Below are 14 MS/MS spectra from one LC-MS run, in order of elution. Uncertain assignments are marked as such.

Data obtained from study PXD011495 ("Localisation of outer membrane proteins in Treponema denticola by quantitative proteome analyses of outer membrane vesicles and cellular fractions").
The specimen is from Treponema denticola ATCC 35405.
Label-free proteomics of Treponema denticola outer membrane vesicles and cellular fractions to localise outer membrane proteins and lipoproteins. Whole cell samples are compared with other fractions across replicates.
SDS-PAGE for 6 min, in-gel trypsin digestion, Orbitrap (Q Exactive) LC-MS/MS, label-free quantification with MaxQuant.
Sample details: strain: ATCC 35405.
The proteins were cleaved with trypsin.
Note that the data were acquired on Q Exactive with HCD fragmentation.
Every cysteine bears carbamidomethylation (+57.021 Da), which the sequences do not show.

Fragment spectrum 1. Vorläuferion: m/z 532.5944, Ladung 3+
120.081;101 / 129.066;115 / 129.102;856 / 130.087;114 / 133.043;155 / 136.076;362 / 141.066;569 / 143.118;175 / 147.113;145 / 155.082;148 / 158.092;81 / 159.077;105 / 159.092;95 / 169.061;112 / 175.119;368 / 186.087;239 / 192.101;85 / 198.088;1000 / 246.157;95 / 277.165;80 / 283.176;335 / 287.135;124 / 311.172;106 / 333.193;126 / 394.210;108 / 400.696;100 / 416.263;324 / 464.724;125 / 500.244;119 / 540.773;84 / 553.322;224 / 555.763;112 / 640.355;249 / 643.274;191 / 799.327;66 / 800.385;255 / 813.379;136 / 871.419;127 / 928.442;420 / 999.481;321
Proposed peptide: (+26)-GGGLTGQAGACSHGIAR
Probability correct: 0.90
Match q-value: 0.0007
Source protein: Small ribosomal subunit protein uS9 (rpsI, Q73PE6)
Taxon: Treponema denticola
Fragment assignments: 129.066 -> int. AG, 133.043 -> imm. C(cam), 141.066 -> b2, 158.092 -> y1-NH3, 159.077 -> int. TG, 175.119 -> y1, 186.087 -> int. GQ, 198.088 -> b3, 246.157 -> y2, 277.165 -> y5++, 283.176 -> a4, 287.135 -> int. TGQ, 311.172 -> b4, 394.210 -> b5-H2O, 400.696 -> y7++, 416.263 -> y4, 464.724 -> y9++, 500.244 -> y10++, 553.322 -> y5, 555.763 -> y11-NH3++, 640.355 -> y6, 800.385 -> y7, 871.419 -> y8, 928.442 -> y9, 999.481 -> y10

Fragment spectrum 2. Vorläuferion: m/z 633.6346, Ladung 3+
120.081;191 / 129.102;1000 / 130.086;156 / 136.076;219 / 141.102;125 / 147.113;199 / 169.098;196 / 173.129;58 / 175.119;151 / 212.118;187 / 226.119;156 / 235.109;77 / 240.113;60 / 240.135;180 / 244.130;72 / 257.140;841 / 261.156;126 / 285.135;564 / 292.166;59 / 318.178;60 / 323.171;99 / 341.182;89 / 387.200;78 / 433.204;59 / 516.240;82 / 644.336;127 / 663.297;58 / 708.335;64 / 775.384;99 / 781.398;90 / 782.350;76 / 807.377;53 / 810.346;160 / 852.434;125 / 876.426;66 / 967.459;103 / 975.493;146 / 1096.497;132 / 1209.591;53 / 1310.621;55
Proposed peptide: HFPAATLEDAHKEM(ox)ER with an M+1 precursor
Probability correct: 0.65
Fragment assignments: 120.081 -> imm. F, 175.119 -> y1, 226.119 -> int. AAT-H2O, 240.135 -> int. PAA, 244.130 -> int. AAT, 257.140 -> a2, 285.135 -> b2, 341.182 -> int. PAAT, 387.200 -> y3-CH4SO, 516.240 -> y4-CH4SO, 644.336 -> y5-CH4SO, 708.335 -> y5, 775.384 -> y14-CH4SO++, 781.398 -> y6-CH4SO, 807.377 -> y14++, 852.434 -> y7-CH4SO, 967.459 -> y8-CH4SO, 1096.497 -> y9-CH4SO, 1209.591 -> y10-CH4SO

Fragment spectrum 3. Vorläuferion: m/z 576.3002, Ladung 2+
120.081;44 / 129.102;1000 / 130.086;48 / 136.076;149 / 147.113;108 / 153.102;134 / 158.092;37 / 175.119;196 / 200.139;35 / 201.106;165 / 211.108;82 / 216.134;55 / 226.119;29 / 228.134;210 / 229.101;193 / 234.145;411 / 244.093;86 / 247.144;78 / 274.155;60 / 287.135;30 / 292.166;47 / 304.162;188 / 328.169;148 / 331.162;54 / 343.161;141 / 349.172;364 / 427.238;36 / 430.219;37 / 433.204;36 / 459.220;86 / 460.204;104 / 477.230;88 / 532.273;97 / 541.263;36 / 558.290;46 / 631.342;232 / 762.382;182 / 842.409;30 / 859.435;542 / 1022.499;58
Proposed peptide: KYPMVVEER with an M+1 precursor
Probability correct: 0.99
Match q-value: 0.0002
Source protein: Lipoprotein, putative (TDE_1185, Q73NG7)
Taxon: Treponema denticola
Fragment assignments: 136.076 -> imm. Y, 158.092 -> y1-NH3, 175.119 -> y1, 274.155 -> b2-H2O, 287.135 -> y2-NH3, 292.166 -> b2, 304.162 -> y2, 328.169 -> int. PMV, 427.238 -> int. PMVV, 430.219 -> y7++, 433.204 -> y3, 532.273 -> y4, 631.342 -> y5, 762.382 -> y6, 842.409 -> y7-NH3, 859.435 -> y7, 1022.499 -> y8

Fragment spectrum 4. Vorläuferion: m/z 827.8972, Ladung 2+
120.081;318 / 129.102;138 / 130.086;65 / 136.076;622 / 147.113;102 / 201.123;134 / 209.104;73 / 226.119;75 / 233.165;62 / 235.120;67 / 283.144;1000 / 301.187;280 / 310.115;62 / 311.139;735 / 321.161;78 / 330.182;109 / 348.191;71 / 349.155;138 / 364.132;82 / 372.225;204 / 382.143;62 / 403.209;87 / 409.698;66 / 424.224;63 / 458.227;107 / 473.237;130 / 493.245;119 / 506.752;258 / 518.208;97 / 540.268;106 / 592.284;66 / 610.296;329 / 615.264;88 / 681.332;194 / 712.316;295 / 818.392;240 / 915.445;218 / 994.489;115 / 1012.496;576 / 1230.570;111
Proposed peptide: YFISMPPHAHGDGPK with an M+1 precursor
Probability correct: 0.99
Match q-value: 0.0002
Source protein: Outer membrane hemin-binding protein A (TDE_2056, Q73L10)
Taxon: Treponema denticola
Fragment assignments: 120.081 -> imm. F, 129.102 -> y1-H2O, 130.086 -> y1-NH3, 136.076 -> imm. Y, 147.113 -> y1, 201.123 -> int. IS, 209.104 -> int. HA, 235.120 -> int. PH, 283.144 -> a2, 301.187 -> y3, 310.115 -> int. HGD, 311.139 -> b2, 330.182 -> int. FIS-H2O, 348.191 -> int. FIS, 403.209 -> int. PPHA, 409.698 -> y8++, 424.224 -> b3, 458.227 -> y9++, 473.237 -> y5, 493.245 -> b4-H2O, 506.752 -> y10++, 540.268 -> int. PPHAH, 592.284 -> y6-H2O, 610.296 -> y6, 615.264 -> int. PHAHGD, 681.332 -> y7, 818.392 -> y8, 915.445 -> y9, 994.489 -> y10-H2O, 1012.496 -> y10, 1230.570 -> y12

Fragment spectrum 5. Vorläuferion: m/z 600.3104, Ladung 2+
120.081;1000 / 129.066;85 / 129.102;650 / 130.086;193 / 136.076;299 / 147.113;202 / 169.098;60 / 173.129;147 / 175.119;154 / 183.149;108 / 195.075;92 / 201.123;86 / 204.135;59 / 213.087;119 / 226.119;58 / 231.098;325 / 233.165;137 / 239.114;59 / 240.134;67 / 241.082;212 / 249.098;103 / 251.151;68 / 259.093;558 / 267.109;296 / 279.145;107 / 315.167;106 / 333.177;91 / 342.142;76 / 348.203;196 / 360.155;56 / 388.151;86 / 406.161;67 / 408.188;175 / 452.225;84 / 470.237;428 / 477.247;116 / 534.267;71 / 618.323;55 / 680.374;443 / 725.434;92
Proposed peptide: EEFIPIHEGK with an M+1 precursor
Probability correct: 0.99
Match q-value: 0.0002
Source protein: Cysteine--tRNA ligase (cysS, Q73RJ6)
Taxon: Treponema denticola
Fragment assignments: 120.081 -> imm. F, 129.102 -> y1-H2O, 130.086 -> y1-NH3, 147.113 -> y1, 204.135 -> y2, 231.098 -> a2, 239.114 -> int. HE-CO, 241.082 -> b2-H2O, 249.098 -> int. HE-H2O, 251.151 -> int. IH, 259.093 -> b2, 267.109 -> int. HE, 315.167 -> y3-H2O, 333.177 -> y3, 348.203 -> int. PIH, 388.151 -> b3-H2O, 406.161 -> b3, 452.225 -> y4-H2O, 470.237 -> y4, 477.247 -> int. PIHE, 534.267 -> int. PIHEG, 680.374 -> y6

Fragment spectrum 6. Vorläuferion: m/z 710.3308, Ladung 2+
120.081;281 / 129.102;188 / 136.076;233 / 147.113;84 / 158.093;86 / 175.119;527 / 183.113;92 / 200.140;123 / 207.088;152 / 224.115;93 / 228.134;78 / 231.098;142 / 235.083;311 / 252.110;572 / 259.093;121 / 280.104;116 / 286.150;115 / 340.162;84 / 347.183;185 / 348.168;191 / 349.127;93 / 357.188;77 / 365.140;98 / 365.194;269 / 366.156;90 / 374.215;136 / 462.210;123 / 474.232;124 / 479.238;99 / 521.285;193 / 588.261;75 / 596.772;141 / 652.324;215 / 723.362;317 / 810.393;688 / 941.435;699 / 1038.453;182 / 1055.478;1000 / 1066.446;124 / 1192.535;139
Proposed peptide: INHNMSAMFAQR
Probability correct: 0.90
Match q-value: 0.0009
Fragment assignments: 120.081 -> imm. F, 158.093 -> y1-NH3, 175.119 -> y1, 200.140 -> a2, 224.115 -> int. NH-CO, 228.134 -> b2, 252.110 -> int. NH, 286.150 -> y2-NH3, 347.183 -> b3-H2O, 348.168 -> b3-NH3, 357.188 -> y3-NH3, 365.194 -> b3, 374.215 -> y3, 462.210 -> b4-NH3, 479.238 -> b4, 521.285 -> y4, 588.261 -> y10-NH3++, 596.772 -> y10++, 652.324 -> y5, 723.362 -> y6, 810.393 -> y7, 941.435 -> y8, 1038.453 -> y9-NH3, 1055.478 -> y9, 1192.535 -> y10

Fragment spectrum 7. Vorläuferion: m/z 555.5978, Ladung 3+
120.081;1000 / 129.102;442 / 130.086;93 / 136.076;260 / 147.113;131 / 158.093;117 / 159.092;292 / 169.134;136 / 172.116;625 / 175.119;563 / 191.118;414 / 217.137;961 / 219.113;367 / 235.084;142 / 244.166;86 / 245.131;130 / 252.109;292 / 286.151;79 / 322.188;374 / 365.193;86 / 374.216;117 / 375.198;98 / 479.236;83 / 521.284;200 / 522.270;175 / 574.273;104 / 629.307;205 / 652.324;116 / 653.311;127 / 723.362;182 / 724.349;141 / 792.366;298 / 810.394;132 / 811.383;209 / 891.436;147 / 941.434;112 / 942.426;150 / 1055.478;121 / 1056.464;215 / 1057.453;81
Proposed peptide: MIINHN(deam)MSAMFAQR
Probability correct: 0.55
Alternatives: MIIN(deam)HNMSAMFAQR (0.35); MIINHNMSAMFAQ(deam)R (0.05)
Fragment assignments (top candidate): 120.081 -> imm. F, 158.093 -> y1-NH3, 175.119 -> y1, 191.118 -> int. FA-CO, 217.137 -> a2, 219.113 -> int. FA, 245.131 -> b2, 252.109 -> int. NH, 286.151 -> y2-NH3, 365.193 -> int. INH, 374.216 -> y3, 521.284 -> y4, 652.324 -> y5, 723.362 -> y6, 724.349 -> b6, 810.394 -> y7, 941.434 -> y8, 942.426 -> b8, 1056.464 -> y9

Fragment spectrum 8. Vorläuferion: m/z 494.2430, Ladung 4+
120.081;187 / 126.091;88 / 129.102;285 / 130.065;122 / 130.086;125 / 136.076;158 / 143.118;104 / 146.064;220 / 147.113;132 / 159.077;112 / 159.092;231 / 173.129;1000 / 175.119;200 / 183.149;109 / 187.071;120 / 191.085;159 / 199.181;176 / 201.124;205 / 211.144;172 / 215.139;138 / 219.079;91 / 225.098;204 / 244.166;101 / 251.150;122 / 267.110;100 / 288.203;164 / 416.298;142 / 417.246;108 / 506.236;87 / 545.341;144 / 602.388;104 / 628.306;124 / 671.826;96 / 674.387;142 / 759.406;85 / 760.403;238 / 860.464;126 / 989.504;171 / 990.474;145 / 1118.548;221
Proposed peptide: not identified

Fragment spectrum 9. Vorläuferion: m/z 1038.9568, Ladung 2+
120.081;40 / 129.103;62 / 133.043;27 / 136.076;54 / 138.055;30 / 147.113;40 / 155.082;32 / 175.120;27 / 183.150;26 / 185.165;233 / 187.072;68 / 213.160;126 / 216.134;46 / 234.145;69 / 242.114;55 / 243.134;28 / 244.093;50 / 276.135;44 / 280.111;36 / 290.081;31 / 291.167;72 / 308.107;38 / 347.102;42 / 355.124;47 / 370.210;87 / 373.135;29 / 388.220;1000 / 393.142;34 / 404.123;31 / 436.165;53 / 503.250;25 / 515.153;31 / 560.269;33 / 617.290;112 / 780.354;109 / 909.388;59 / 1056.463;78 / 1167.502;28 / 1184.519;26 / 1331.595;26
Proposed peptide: VLEGGECFQFEYGGDPGSK with an M+1 precursor
Probability correct: 0.99
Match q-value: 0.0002
Source protein: Lipoprotein, putative (TDE_1246, Q73NA9)
Taxon: Treponema denticola
Fragment assignments: 120.081 -> imm. F, 129.103 -> y1-H2O, 133.043 -> imm. C(cam), 136.076 -> imm. Y, 147.113 -> y1, 155.082 -> int. PG, 185.165 -> a2, 187.072 -> int. EG, 213.160 -> b2, 216.134 -> y2-H2O, 234.145 -> y2, 242.114 -> int. PGS, 243.134 -> int. LE, 244.093 -> int. EGG, 276.135 -> int. FQ, 280.111 -> int. CF-CO, 290.081 -> int. EC, 291.167 -> y3, 308.107 -> int. CF, 347.102 -> int. GEC, 370.210 -> y4-H2O, 373.135 -> int. EGGE, 388.220 -> y4, 393.142 -> int. YGGD, 404.123 -> int. GGEC, 436.165 -> int. CFQ, 503.250 -> y5, 560.269 -> y6, 617.290 -> y7, 780.354 -> y8, 909.388 -> y9, 1056.463 -> y10, 1184.519 -> y11, 1331.595 -> y12

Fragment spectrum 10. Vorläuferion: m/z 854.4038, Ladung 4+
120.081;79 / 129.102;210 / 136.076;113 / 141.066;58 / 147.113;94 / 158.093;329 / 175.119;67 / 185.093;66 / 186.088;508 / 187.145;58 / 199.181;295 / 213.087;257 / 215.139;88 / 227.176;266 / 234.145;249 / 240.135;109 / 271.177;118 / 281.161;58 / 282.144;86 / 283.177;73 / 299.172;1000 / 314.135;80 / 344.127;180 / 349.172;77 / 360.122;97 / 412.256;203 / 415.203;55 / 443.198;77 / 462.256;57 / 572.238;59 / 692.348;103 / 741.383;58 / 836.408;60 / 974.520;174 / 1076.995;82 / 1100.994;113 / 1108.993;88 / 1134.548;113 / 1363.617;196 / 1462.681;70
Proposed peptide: NAIIITPDMVEPGMHM(ox)NAVGGDCPGKTELDSK with an M+1 precursor
Probability correct: 0.30
Alternatives: NAIIITPDM(ox)VEPGMHMNAVGGDCPGKTELDSK with an M+1 precursor (0.30); NAIIITPDMVEPGM(ox)HMNAVGGDCPGKTELDSK with an M+1 precursor (0.25)
Source protein: Ornithine cyclodeaminase (arcB, Q73J22)
Taxon: Treponema denticola
Fragment assignments (top candidate): 129.102 -> y1-H2O, 147.113 -> y1, 158.093 -> a2, 185.093 -> int. PD-CO, 186.088 -> b2, 187.145 -> int. IT-CO, 199.181 -> int. II-CO, 213.087 -> int. PD, 215.139 -> int. IT, 227.176 -> int. II, 234.145 -> y2, 271.177 -> a3, 281.161 -> b3-H2O, 282.144 -> b3-NH3, 283.177 -> int. PGK, 299.172 -> b3, 314.135 -> int. TPD, 344.127 -> int. PDM, 349.172 -> y3, 412.256 -> b4, 443.198 -> int. PDMV, 462.256 -> y4, 572.238 -> int. PDMVE, 692.348 -> y6, 974.520 -> y9, 1076.995 -> y21-CH4SO++, 1108.993 -> y21++, 1134.548 -> y10, 1363.617 -> y13, 1462.681 -> y14

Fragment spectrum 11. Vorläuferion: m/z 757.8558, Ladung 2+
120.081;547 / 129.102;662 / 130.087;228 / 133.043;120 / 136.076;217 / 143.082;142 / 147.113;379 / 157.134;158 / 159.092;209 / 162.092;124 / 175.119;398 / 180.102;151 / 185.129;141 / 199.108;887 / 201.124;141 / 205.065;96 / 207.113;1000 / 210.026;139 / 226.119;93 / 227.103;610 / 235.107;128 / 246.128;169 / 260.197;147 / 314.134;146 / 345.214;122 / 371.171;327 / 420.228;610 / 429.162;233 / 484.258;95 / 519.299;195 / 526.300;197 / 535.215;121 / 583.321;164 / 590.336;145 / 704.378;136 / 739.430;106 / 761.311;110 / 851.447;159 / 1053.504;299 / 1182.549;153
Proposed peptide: SFPESDFNAVCIK with an M+1 precursor
Probability correct: 0.99
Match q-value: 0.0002
Source protein: Putative auto-transporter adhesin head GIN domain-containing protein (TDE_0902, Q73P97)
Taxon: Treponema denticola
Fragment assignments: 120.081 -> imm. F, 129.102 -> y1-H2O, 130.087 -> y1-NH3, 133.043 -> imm. C(cam), 147.113 -> y1, 199.108 -> int. PE-CO, 207.113 -> a2, 227.103 -> int. PE, 235.107 -> b2, 260.197 -> y2, 314.134 -> int. PES, 420.228 -> y3, 429.162 -> int. PESD, 519.299 -> y4, 590.336 -> y5, 704.378 -> y6, 851.447 -> y7, 1053.504 -> y9, 1182.549 -> y10

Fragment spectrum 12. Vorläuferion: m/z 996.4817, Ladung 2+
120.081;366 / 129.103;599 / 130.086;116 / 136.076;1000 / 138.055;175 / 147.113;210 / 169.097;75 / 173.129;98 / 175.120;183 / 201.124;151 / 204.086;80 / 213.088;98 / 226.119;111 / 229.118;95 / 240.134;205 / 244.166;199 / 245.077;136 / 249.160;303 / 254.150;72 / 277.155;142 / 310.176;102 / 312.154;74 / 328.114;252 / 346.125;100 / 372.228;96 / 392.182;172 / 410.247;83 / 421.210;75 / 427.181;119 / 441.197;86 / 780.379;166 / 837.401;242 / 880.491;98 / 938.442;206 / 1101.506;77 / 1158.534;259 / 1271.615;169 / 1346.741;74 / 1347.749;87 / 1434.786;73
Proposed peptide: YLDETVLGYTGPTE(me)EYK
Probability correct: 0.75
Alternatives: YLDETVLGYTGPTEE(me)YK (0.10)
Source protein: cysteine-S-conjugate beta-lyase (TDE_1669, Q73M41)
Taxon: Treponema denticola
Fragment assignments (top candidate): 129.103 -> y1-H2O, 130.086 -> y1-NH3, 136.076 -> imm. Y, 147.113 -> y1, 173.129 -> int. TV-CO, 201.124 -> int. TV, 229.118 -> int. LD, 245.077 -> int. DE, 249.160 -> a2, 277.155 -> b2, 310.176 -> y2, 328.114 -> int. DET-H2O, 346.125 -> int. DET, 392.182 -> b3, 421.210 -> y3-H2O, 780.379 -> y6, 837.401 -> y7, 938.442 -> y8, 1101.506 -> y9, 1158.534 -> y10, 1271.615 -> y11

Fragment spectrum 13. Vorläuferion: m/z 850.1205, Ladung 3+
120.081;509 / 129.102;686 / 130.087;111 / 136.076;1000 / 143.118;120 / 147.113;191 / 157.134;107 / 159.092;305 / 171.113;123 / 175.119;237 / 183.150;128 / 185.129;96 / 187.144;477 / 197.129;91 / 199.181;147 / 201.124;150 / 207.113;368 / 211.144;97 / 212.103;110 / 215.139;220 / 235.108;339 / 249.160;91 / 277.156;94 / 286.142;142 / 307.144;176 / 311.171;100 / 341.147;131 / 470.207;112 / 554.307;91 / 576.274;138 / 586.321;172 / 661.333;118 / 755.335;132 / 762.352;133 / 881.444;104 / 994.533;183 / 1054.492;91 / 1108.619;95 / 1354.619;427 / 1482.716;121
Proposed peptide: TIEESLKLPNVVAVGEIGLDYCK with an M+1 precursor
Probability correct: 0.90
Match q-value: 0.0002
Source protein: Hydrolase, TatD family (TDE_2730, Q73J46)
Taxon: Treponema denticola
Fragment assignments: 129.102 -> y1-H2O, 130.087 -> y1-NH3, 136.076 -> imm. Y, 147.113 -> y1, 187.144 -> a2, 197.129 -> b2-H2O, 215.139 -> b2, 286.142 -> int. VGE, 307.144 -> y2, 311.171 -> int. PNV, 341.147 -> y5-NH3++, 470.207 -> y3, 554.307 -> b10-H2O++, 755.335 -> y6, 1054.492 -> y9

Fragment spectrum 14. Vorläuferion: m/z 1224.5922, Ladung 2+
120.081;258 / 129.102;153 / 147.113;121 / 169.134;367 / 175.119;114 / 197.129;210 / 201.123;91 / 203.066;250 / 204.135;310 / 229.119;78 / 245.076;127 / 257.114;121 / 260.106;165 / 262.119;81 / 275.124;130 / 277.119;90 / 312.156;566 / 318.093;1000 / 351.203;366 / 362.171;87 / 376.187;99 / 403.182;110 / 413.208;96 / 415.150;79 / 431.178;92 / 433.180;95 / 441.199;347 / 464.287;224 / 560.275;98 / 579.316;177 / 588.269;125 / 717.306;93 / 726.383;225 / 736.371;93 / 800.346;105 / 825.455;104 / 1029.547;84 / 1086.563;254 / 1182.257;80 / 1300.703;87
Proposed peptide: SDDLPVDEFETLGGFVFDLFGK with an M+1 precursor
Probability correct: 0.99
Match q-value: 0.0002
Source protein: Hemolysin C (tlyC, Q73NB2)
Taxon: Treponema denticola
Fragment assignments: 120.081 -> imm. F, 129.102 -> y1-H2O, 147.113 -> y1, 169.134 -> int. PV-CO, 197.129 -> int. PV, 201.123 -> int. DL-CO, 203.066 -> b2, 204.135 -> y2, 229.119 -> int. DL, 245.076 -> int. DE, 262.119 -> int. GGF, 277.119 -> int. EF, 312.156 -> int. PVD, 318.093 -> b3, 351.203 -> y3, 362.171 -> int. VFD, 376.187 -> int. FDL, 403.182 -> a4, 431.178 -> b4, 441.199 -> int. DDLP, 464.287 -> y4, 579.316 -> y5, 588.269 -> int. PVDEF, 717.306 -> int. PVDEFE, 726.383 -> y6, 825.455 -> y7, 1029.547 -> y9, 1086.563 -> y10, 1300.703 -> y12